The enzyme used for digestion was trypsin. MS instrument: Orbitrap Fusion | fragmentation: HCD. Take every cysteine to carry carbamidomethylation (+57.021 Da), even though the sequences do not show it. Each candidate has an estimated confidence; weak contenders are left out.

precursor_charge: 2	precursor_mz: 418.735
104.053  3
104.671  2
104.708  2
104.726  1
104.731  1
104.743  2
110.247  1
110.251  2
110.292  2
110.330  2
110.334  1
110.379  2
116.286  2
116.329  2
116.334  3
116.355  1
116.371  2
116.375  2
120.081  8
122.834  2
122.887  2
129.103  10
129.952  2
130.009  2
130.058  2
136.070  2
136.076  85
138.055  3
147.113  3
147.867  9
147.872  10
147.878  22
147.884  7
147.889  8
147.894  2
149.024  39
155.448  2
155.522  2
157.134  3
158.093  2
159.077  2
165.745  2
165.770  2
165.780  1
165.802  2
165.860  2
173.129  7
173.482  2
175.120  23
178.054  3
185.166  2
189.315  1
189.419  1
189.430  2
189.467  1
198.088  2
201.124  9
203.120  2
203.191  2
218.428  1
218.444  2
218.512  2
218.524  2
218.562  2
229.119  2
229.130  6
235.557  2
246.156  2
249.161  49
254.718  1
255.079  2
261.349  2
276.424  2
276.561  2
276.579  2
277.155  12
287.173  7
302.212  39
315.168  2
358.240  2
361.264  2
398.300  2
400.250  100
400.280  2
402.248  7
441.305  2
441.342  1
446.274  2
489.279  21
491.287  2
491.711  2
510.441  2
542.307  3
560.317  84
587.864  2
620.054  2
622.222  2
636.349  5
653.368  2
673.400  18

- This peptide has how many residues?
  The peptide has 8 residues.

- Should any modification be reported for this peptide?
  No.

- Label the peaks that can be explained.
  175.120 (y1 +R), 246.156 (y2 +A), 402.248 (y4 +GV), 489.279 (y5 +S), 560.317 (y6 +A), 673.400 (y7 +L), 277.155 (b2 +YL), 158.093 (y1-NH3), 229.130 (y2-NH3), 542.307 (y6-H2O), 249.161 (a2), 159.077 (AS internal), 315.168 (ASGV internal), 136.076 (immonium Y)

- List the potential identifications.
  #1 YLASGVAR - 99%

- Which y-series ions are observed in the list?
  y1, y2, y4, y5, y6 and y7.